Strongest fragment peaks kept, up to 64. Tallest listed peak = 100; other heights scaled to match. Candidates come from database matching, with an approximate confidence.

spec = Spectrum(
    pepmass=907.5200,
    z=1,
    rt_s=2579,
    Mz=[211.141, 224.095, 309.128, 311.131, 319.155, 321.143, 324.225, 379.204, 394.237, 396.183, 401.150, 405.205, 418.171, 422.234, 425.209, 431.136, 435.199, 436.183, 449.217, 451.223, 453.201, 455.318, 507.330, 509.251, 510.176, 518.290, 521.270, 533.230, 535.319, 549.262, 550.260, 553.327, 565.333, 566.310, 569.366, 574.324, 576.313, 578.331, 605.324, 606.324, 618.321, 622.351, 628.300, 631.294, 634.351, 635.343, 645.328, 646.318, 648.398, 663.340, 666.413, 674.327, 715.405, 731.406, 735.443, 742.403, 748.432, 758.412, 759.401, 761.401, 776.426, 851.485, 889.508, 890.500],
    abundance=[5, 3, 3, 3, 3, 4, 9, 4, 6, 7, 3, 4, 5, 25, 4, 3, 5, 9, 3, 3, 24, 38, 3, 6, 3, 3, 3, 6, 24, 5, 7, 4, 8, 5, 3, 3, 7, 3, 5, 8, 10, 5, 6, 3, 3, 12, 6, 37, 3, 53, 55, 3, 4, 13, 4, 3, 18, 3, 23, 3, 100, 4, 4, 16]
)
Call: GPSPNPLIL (high)
Elemental formula: C42H70N10O12 | Calculated mass: 906.5175 Da | Share of listed intensity explained: 75% | Bonds covered: 6 of 8 | From protein: Mediator of RNA polymerase II transcription subunit 24 (MED24, O75448) | Species: Homo sapiens | Neutral mass: 906.513 Da
Marked peaks:
internal-PL: 211.141
internal-PLI: 324.225
internal-PSPN: 396.183
internal-PNPL: 422.234
a5: 425.209
b5-18: 435.199
b5-17: 436.183
b5: 453.201
y4: 455.318
b6-17: 533.230
internal-PNPLI: 535.319
b6: 550.260
y5: 569.366
internal-PSPNPL: 606.324
a7: 635.343
b7-18: 645.328
b7-17: 646.318
b7: 663.340
y6: 666.413
y7-18: 735.443
a8: 748.432
b8-18: 758.412
b8-17: 759.401
b8: 776.426
p-18: 889.508
p-17: 890.500

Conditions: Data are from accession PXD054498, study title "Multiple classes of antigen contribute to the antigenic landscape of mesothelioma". The sample derives from Homo sapiens. Experimental condition: material: pleural effusion cells; clinical group: epithelioid malignant pleural mesothelioma; extract: HLA class I peptides (W6/32 immunoprecipitation). Was there a digestion step? No, the peptides were measured without protease treatment. The mass spectrometer was Bruker Daltonics timsTOF series.